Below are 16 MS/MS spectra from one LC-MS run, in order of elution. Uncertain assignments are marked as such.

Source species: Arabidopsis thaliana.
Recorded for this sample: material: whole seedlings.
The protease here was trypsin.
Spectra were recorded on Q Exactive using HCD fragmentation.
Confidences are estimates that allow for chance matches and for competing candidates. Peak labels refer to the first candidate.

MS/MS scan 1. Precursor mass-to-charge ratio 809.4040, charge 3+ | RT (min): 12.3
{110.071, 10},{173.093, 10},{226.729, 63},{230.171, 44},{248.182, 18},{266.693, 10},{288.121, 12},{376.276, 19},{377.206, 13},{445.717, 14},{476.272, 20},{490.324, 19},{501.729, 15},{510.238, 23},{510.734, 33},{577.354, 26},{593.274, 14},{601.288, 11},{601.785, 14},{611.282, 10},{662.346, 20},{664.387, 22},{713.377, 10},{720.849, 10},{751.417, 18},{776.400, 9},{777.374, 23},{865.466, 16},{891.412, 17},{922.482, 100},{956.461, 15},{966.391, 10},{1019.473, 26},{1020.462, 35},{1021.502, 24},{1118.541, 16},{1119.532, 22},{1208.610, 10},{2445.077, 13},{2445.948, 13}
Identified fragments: {"y1 +K[+229.1629]": 376.276, "y2 +N": 490.324, "y3 +S": 577.354, "y4 +S": 664.387, "y5 +S": 751.417, "y7 +GG": 865.466, "y8 +G": 922.482, "b1 +[+229.1629]-M[+15.9949]": 377.206, "b2 +V": 476.272, "b4 +GE": 662.346, "b5 +N[+0.9840]": 777.374, "b6 +N": 891.412, "b7 +E": 1020.462, "b8 +V": 1119.532, "y10-NH3": 1118.541, "b5-CH4SO": 713.377, "b7-CH4SO": 956.461, "internal TA": 173.093, "intact tag": 230.171}
Call: [+229.1629]-M[+15.9949]VGEN[+0.9840]NEVTANVGGGSSSNK[+229.1629]
Confidence: 0.50
Other candidates: [+229.1629]-M[+15.9949]VGENN[+0.9840]EVTANVGGGSSSNK[+229.1629] (prob. 0.25); [+229.1629]-M[+15.9949]VGENNEVTAN[+0.9840]VGGGSSSNK[+229.1629] (prob. 0.05)
The site of the modification is ambiguous.

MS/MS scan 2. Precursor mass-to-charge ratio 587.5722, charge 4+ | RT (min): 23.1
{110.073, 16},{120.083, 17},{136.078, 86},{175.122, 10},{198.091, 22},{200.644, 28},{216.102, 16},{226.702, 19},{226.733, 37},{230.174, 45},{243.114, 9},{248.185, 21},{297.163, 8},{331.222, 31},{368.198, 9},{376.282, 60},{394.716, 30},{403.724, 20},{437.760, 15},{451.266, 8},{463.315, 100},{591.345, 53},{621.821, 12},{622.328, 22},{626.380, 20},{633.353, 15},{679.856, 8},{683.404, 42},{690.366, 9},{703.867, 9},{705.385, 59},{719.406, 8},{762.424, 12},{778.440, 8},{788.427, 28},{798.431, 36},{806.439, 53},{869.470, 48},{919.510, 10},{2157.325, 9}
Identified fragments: {"y1 +K[+229.1629]": 376.282, "y2 +S": 463.315, "y3 +Y": 626.380, "y4 +G": 683.404, "y5 +D": 798.431, "y6 +A": 869.470, "b1 +[+229.1629]-T": 331.222, "b3 +PY": 591.345, "b4 +N": 705.385, "b5 +T": 806.439, "b5-H2O": 788.427, "a5": 778.440, "internal NT-H2O": 198.091, "internal NT": 216.102, "internal GAN": 243.114, "imm Y": 136.078, "intact tag": 230.174}
Call: [+229.1629]-TPYNTLGGGANTVADGYSK[+229.1629] isolated at M+3
Confidence: 0.95

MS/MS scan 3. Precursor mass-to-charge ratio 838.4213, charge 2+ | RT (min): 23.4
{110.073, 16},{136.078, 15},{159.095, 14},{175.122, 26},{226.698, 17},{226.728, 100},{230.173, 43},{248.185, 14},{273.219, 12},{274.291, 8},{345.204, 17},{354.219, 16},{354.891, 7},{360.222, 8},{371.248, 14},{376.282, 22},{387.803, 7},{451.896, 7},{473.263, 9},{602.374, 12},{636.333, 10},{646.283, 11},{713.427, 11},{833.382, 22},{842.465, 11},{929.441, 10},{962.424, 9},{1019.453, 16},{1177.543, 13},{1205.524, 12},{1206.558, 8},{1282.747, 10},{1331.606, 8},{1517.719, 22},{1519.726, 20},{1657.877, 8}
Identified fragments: {"y1 +R": 175.122, "y3 +PV": 371.248, "y6 +GWV": 713.427, "y7 +E": 842.465, "b1 +[+229.1629]-D": 345.204, "b2 +Q": 473.263, "b5 +MND": 833.382, "b6 +E": 962.424, "b7 +G": 1019.453, "b8 +W": 1205.524, "y3-NH3": 354.219, "a8": 1177.543, "imm W": 159.095, "intact tag": 230.173}
Call: [+229.1629]-DQMNDEGWVPVR isolated at M+1
Confidence: 0.99

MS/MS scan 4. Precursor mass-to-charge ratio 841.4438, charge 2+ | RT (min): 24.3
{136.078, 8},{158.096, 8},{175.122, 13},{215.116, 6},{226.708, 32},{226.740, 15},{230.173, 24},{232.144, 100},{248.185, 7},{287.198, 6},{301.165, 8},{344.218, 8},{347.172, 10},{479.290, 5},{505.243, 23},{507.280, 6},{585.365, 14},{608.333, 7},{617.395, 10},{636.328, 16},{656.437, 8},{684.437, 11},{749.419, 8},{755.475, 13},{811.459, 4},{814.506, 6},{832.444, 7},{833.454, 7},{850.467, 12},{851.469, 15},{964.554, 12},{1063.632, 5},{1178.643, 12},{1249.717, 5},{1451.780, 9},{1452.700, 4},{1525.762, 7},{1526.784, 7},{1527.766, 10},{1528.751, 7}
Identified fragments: {"y1 +R": 175.122, "y2 +G": 232.144, "y3 +N[+0.9840]": 347.172, "y5 +AS": 505.243, "b1 +[+229.1629]-G": 287.198, "b2 +G": 344.218, "b3 +Y": 507.280, "b4 +E": 636.328, "b5 +I": 749.419, "b6 +T": 850.467, "y1-NH3": 158.096, "y2-NH3": 215.116, "a3": 479.290, "a4": 608.333, "imm Y": 136.078, "intact tag": 230.173}
Call: [+229.1629]-GGYEITIVDASN[+0.9840]GR
Confidence: 0.99

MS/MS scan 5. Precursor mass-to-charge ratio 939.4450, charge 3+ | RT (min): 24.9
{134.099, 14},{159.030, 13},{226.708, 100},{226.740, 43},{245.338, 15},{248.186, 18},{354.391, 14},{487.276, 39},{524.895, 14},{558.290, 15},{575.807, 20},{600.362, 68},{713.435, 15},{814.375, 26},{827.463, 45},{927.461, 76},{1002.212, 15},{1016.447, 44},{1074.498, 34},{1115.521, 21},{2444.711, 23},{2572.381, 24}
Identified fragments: {"y6": 814.375, "y8 +SD": 1016.447, "y9 +V": 1115.521, "b2 +[+229.1629]-EQ": 487.276, "b3 +L": 600.362, "b6 +PDD": 927.461, "b7 +M[+15.9949]": 1074.498}
Call: [+229.1629]-EQLPDDM[+15.9949]PATN[+0.9840]GSVVSDSYNFQR
Confidence: 0.85
Other candidates: [+229.1629]-EQLPDDM[+15.9949]PATNGSVVSDSYNFQR isolated at M+1 (prob. 0.05)
The 1 Da shift has two readings: isotope or deamidation.

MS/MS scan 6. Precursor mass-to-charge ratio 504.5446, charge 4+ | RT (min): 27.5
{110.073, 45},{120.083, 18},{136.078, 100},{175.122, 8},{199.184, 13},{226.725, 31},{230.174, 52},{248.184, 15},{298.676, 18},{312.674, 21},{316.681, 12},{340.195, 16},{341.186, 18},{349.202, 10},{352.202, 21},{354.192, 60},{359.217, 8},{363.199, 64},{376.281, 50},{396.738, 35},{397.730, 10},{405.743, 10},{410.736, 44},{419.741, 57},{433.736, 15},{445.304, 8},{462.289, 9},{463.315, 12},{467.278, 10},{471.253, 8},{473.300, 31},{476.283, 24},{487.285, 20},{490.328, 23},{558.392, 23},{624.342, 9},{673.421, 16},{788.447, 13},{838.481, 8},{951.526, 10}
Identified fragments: {"y1 +K[+229.1629]": 376.281, "y2 +S[-18.0106]": 445.304, "y3 +L": 558.392, "y4 +D": 673.421, "y5 +D": 788.447, "b1 +[+229.1629]-E": 359.217, "b2 +Q": 487.285, "b3 +H": 624.342, "b3++": 312.674, "b4++ +T": 363.199, "b5 +L": 838.481, "b5++": 419.741, "b6++ +I": 476.283, "b4-H2O++": 354.192, "b5-H2O++": 410.736, "b6-H2O++": 467.278, "internal HTL": 352.202, "imm H": 110.073, "imm Y": 136.078, "intact tag": 230.174}
Call: [+229.1629]-EQHTLIIYDDLS[-18.0106]K[+229.1629]
Confidence: 0.65
Other candidates: [+229.1629]-EQHTLIIYDD[-18.0106]LSK[+229.1629] (prob. 0.15)
The site of the modification is ambiguous.

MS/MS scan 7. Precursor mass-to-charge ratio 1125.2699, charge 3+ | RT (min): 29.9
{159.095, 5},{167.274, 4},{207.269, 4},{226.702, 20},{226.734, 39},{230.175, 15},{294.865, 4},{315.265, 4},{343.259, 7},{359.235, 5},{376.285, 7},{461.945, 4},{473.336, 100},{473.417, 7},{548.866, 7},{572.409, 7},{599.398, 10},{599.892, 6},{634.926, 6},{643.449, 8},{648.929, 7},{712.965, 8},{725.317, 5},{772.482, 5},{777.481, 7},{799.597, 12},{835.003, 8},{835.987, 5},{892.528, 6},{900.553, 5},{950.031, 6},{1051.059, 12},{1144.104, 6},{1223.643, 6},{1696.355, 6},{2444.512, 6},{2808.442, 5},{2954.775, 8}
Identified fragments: {"y1 +K[+229.1629]": 376.285, "y2 +P": 473.336, "y3 +V": 572.409, "y4 +A": 643.449, "y5 +E": 772.482, "y6 +Q": 900.553, "b1 +[+229.1629]-L": 343.259, "b3 +VK[+229.1629]": 799.597, "b6++ +PEA": 548.866, "b7++ +T": 599.398, "b8++ +V": 648.929, "b9++ +Q": 712.965, "b10++ +E": 777.481, "b11++ +D": 835.003, "b12++ +D": 892.528, "b13++ +D": 950.031, "b15++ +SD": 1051.059, "b17++ +EG": 1144.104, "a1": 315.265, "imm W": 159.095, "intact tag": 230.175, "b7++ isotope": 599.892}
Call: [+229.1629]-LVK[+229.1629]PEATVQEDDDSDEGWQEAVPK[+229.1629] isolated at M+1
Confidence: 0.99

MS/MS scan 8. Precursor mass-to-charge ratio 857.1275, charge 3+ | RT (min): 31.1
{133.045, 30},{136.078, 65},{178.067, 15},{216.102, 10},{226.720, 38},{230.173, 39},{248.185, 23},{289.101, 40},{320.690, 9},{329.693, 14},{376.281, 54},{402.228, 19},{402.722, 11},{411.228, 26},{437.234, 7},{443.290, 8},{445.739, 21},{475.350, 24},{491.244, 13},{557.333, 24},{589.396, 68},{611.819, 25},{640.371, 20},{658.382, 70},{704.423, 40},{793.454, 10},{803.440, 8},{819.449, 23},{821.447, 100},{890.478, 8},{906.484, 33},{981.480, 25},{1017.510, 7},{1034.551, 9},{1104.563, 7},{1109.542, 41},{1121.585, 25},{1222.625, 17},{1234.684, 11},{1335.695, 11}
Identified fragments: {"y1 +K[+229.1629]": 376.281, "y2 +V": 475.350, "y3 +N": 589.396, "y4 +N[+0.9840]": 704.423, "y5 +D": 819.449, "y6 +S": 906.484, "y7 +Q": 1034.551, "y8 +S": 1121.585, "b3 +[+229.1629]-AAA": 443.290, "b4 +N": 557.333, "b5 +T": 658.382, "b6 +Y": 821.447, "b7 +C[+57.0215]": 981.480, "b8 +Q": 1109.542, "b9 +L": 1222.625, "y7-NH3": 1017.510, "y8-NH3": 1104.563, "b5-H2O": 640.371, "b6-H2O": 803.440, "a6": 793.454, "internal NT": 216.102, "internal C[+57.0215]Q": 289.101, "imm C(cam)": 133.045, "imm Y": 136.078, "intact tag": 230.173}
Call: [+229.1629]-AAANTYC[+57.0215]QLLLSQSDN[+0.9840]NVK[+229.1629]
Confidence: 0.98

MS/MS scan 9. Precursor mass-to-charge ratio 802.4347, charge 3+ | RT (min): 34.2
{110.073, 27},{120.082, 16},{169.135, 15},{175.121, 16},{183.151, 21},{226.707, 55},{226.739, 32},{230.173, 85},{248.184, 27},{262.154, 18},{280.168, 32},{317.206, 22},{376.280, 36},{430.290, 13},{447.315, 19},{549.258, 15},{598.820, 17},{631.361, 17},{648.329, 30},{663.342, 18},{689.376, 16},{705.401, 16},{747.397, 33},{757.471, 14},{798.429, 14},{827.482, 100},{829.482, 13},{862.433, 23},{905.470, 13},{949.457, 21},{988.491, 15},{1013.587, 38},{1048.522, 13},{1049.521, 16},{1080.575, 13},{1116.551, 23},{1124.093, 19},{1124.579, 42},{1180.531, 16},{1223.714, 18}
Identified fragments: {"y1 +K[+229.1629]": 376.280, "y2 +A": 447.315, "y4 +EE": 705.401, "y6 +AE": 905.470, "y10++": 663.342, "y16++": 988.491, "b1 +[+229.1629]-S": 317.206, "b2 +I": 430.290, "b8": 1080.575, "y3-NH3++": 280.168, "intact tag": 230.173}
Call: [+229.1629]-SIYGLTTDEAVVAEEEAK[+229.1629] and a sodium ion in place of a proton (+21.982 Da), position not fixed by the fragments
Confidence: 0.40

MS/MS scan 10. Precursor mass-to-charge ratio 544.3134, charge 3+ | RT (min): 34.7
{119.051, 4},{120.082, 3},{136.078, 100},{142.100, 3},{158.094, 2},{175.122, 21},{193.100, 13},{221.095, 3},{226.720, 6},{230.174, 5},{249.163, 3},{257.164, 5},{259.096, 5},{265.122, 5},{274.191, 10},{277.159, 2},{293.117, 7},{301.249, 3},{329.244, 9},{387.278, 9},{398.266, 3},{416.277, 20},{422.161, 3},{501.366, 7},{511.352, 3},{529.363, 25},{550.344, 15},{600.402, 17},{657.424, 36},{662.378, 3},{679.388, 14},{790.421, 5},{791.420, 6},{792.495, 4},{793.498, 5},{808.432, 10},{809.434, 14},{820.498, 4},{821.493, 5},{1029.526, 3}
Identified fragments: {"y1 +R": 175.122, "y2 +V": 274.191, "y3 +I": 387.278, "y4 +Y": 550.344, "y5 +E": 679.388, "y6 +E": 808.432, "b1 +[+229.1629]-V": 329.244, "b2 +S": 416.277, "b3 +L": 529.363, "b4 +A": 600.402, "b5 +G": 657.424, "y1-NH3": 158.094, "y2-NH3": 257.164, "y6-H2O": 790.421, "b2-H2O": 398.266, "b3-H2O": 511.352, "a1": 301.249, "a3": 501.366, "internal GY-CO": 193.100, "internal GY": 221.095, "internal YI-CO": 249.163, "internal EE": 259.096, "internal YE-CO": 265.122, "internal YI": 277.159, "internal YE": 293.117, "internal YEE": 422.161, "imm Y": 136.078, "intact tag": 230.174, "y6-H2O isotope": 791.420, "y6 isotope": 809.434}
Call: [+229.1629]-VSLAGYEEYIVR isolated at M+3
Confidence: 0.99

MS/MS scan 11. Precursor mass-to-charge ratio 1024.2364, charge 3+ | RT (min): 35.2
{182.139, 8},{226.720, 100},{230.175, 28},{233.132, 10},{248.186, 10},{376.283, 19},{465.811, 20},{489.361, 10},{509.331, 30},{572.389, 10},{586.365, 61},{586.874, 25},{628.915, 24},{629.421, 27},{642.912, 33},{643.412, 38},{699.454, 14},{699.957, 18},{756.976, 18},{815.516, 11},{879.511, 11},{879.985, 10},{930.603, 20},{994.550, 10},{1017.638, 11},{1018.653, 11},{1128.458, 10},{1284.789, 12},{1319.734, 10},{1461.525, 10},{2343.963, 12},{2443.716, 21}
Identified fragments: {"y1 +K[+229.1629]": 376.283, "y2 +I": 489.361, "y5 +GWM[+15.9949]": 879.511, "y6 +D": 994.550, "b4": 930.603, "b4++": 465.811, "b5 +S": 1017.638, "b5++": 509.331, "b7++ +PG": 586.365, "b8 +L": 1284.789, "b8++": 642.912, "b9++ +I": 699.454, "b10++ +N[+0.9840]": 756.976, "y5-CH4SO": 815.516, "intact tag": 230.175, "b7++ isotope": 586.874, "b8++ isotope": 643.412, "b9++ isotope": 699.957, "b5 isotope": 1018.653}
Call: [+229.1629]-K[+229.1629]LTESPGLIN[+0.9840]SSPYEDGWM[+15.9949]IK[+229.1629] isolated at M+1
Confidence: 0.85
Other candidates: [+229.1629]-K[+229.1629]LTESPGLINSSPYEDGWM[+15.9949]IK[+229.1629] isolated at M+2 (prob. 0.05)
The 1 Da shift has two readings: isotope or deamidation.

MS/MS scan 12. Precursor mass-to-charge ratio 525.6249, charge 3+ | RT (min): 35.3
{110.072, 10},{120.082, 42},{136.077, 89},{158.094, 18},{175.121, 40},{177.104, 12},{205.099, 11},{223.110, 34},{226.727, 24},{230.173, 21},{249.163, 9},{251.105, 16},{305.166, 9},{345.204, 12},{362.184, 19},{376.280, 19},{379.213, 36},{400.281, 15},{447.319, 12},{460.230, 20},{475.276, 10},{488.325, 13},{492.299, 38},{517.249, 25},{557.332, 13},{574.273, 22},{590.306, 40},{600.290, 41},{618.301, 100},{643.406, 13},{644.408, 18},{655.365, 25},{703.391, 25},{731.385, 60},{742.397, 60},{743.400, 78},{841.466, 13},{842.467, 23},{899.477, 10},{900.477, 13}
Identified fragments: {"y1 +R": 175.121, "y3 +GF": 379.213, "y4 +I": 492.299, "y5 +Y": 655.365, "y6 +S": 742.397, "y7 +V": 841.466, "b1 +[+229.1629]-D": 345.204, "b2 +D": 460.230, "b3 +G": 517.249, "b4 +T": 618.301, "b5 +L": 731.385, "y1-NH3": 158.094, "y2-NH3": 305.166, "y3-NH3": 362.184, "y4-NH3": 475.276, "b4-H2O": 600.290, "b7-H2O": 899.477, "a4": 590.306, "a5": 703.391, "internal GF-CO": 177.104, "internal GF": 205.099, "internal SY-CO": 223.110, "internal SY": 251.105, "imm F": 120.082, "imm Y": 136.077, "intact tag": 230.173, "y6 isotope": 743.400, "y7 isotope": 842.467, "b7-H2O isotope": 900.477}
Call: [+229.1629]-DDGTLVSYIGFR isolated at M+3
Confidence: 0.99

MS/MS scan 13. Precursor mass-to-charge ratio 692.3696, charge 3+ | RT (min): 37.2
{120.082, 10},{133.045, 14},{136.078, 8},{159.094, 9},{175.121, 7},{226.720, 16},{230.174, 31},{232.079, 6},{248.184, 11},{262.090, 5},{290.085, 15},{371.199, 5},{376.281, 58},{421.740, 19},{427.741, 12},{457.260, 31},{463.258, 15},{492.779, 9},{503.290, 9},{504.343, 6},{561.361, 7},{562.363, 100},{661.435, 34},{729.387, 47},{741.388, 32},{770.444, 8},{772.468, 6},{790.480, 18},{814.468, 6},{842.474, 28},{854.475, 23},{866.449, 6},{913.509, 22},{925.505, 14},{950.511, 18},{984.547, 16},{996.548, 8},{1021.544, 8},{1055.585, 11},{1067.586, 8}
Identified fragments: {"y1 +K[+229.1629]": 376.281, "y7": 950.511, "b7": 741.388, "b7++": 371.199, "b8 +L": 854.475, "b8++": 427.741, "b9 +A": 925.505, "b9++": 463.258, "b10 +A": 996.548, "intact tag": 230.174}
Call: ELAAARELAAEESDGSVK[+229.1629]
Confidence: 0.80

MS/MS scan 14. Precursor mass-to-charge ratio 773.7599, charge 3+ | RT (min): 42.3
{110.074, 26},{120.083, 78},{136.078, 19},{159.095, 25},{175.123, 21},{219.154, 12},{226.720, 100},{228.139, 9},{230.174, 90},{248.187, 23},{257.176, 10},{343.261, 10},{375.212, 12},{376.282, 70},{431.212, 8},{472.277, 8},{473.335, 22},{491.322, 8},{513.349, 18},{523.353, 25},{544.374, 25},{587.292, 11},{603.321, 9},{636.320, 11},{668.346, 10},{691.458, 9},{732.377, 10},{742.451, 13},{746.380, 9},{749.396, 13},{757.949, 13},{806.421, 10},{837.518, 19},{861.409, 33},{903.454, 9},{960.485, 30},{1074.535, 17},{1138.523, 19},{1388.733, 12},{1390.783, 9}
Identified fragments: {"y1 +K[+229.1629]": 376.282, "y2 +H": 513.349, "y2++": 257.176, "y4 +TQ": 742.451, "b2 +[+229.1629]-NQ": 472.277, "b3 +M": 603.321, "b4 +E": 732.377, "b5 +E": 861.409, "b6 +V": 960.485, "internal INF": 375.212, "imm H": 110.074, "imm F": 120.083, "intact tag": 230.174}
Call: [+229.1629]-NQMEEVINFLETQHK[+229.1629] isolated at M+1
Confidence: 0.95

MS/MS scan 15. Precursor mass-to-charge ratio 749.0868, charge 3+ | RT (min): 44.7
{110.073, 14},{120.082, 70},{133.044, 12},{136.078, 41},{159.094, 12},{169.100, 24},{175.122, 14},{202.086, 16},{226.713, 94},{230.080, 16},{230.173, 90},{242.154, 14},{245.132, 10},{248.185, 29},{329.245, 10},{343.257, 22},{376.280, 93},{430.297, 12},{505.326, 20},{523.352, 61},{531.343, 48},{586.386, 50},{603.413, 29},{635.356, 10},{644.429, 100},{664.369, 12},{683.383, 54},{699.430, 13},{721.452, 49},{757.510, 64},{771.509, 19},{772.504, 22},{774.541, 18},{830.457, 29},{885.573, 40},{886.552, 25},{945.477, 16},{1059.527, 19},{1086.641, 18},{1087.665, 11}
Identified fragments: {"y1 +K[+229.1629]": 376.280, "y2 +F": 523.352, "y3 +C[+57.0215]": 683.383, "y4 +F": 830.457, "y5 +D": 945.477, "y6 +N": 1059.527, "b1 +[+229.1629]-L": 343.257, "b2 +S": 430.297, "b3 +T": 531.343, "b4 +I": 644.429, "b5 +L": 757.510, "b6 +Q": 885.573, "b9 +SGG": 1086.641, "internal SGG": 202.086, "internal ND": 230.080, "internal LQ": 242.154, "imm F": 120.082, "imm C(cam)": 133.044, "intact tag": 230.173}
Call: [+229.1629]-LSTILQSGGVNDFC[+57.0215]FK[+229.1629] isolated at M+1
Confidence: 0.99

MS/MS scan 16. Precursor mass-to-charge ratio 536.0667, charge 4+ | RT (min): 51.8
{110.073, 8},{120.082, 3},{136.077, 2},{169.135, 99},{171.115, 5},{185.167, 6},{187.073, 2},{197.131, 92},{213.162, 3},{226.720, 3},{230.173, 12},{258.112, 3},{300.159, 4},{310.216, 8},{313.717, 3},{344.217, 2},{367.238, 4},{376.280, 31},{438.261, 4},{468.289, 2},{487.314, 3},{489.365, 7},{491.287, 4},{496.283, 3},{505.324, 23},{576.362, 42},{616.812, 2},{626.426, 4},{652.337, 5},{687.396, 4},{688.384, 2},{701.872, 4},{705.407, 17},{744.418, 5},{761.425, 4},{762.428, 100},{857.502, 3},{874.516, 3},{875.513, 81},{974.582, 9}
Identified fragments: {"y1 +K[+229.1629]": 376.280, "y2 +L": 489.365, "y3 +H": 626.426, "y3++": 313.717, "imm H": 110.073, "imm Y": 136.077, "intact tag": 230.173}
Call: [+229.1629]-YGGVGAAIEYAVLHLK[+229.1629] and a sodium ion in place of a proton (+21.982 Da), position not fixed by the fragments
Confidence: 0.40
Other candidates: [+229.1629]-SYK[+229.1629]GAVDELGSAEK[+229.1629] (prob. 0.10)
More than one sequence is compatible with the scan.